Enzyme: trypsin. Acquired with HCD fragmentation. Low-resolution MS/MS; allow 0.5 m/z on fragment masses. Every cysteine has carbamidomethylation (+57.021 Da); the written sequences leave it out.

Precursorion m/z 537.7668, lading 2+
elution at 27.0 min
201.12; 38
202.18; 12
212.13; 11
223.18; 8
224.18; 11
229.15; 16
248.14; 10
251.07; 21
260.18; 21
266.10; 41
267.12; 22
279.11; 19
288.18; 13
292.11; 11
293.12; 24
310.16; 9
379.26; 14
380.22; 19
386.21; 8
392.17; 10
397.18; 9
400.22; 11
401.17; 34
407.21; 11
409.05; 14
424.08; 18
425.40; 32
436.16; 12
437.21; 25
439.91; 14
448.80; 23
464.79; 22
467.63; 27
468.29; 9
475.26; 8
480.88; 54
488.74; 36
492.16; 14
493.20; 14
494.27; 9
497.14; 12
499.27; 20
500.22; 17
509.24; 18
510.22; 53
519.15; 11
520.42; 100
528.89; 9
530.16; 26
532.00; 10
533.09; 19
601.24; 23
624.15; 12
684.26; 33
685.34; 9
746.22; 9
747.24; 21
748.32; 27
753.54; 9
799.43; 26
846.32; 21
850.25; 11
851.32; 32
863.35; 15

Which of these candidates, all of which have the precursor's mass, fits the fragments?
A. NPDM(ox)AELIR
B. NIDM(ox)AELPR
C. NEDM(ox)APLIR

Option A.

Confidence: 99%
Peak annotations: 212.13 (b2+), 266.10 (y4++), 288.18 (y2+), 401.17 (y3+), 480.88 (y8++), 528.89 (prec-H2O++), 530.16 (y4+), 601.24 (y5+), 748.32 (y6+), 863.35 (y7+)